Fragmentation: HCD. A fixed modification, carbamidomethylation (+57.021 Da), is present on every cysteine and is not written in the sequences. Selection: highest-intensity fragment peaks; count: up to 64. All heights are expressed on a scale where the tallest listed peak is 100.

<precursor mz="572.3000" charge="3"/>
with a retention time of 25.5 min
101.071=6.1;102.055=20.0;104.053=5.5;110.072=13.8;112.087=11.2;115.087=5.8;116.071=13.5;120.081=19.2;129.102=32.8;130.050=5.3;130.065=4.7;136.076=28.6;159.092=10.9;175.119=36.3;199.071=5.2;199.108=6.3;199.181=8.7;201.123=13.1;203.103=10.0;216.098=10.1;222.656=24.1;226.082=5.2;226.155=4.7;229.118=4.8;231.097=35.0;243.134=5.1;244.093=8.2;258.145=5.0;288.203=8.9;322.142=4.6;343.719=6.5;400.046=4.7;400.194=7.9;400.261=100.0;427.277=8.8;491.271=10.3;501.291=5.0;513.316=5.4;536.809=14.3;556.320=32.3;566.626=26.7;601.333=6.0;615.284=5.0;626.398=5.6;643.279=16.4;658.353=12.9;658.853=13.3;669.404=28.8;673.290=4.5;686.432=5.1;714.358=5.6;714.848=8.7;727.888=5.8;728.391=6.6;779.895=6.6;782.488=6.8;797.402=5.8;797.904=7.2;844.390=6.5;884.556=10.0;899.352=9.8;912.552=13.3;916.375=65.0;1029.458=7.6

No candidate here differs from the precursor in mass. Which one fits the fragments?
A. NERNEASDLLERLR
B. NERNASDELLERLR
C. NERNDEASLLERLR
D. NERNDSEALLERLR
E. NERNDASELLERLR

Candidate A: NERNEASDLLERLR.

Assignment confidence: near certain
Annotated peaks:
175.119 y1
288.203 y2
222.656 y3^2+
686.432 y5
343.719 y5^2+
400.261 y6^2+
501.291 y8^2+
536.809 y9^2+
601.333 y10^2+
658.353 y11^2+
491.271 y12^3+
244.093 b2
400.194 b3
643.279 b5
322.142 b5^2+
916.375 b8
1029.458 b9
427.277 y3-17
556.320 y4-17
669.404 y5-17
782.488 y6-17
727.888 y12-17^2+
226.082 b2-18
899.352 b8-17
216.098 a2
615.284 a5
566.626 prec-17^3+
201.123 internal DL-28
229.118 internal DL
243.134 internal LE
102.055 immonium E
112.087 immonium R-17
658.853 y11^2+ isotope
728.391 y12-17^2+ isotope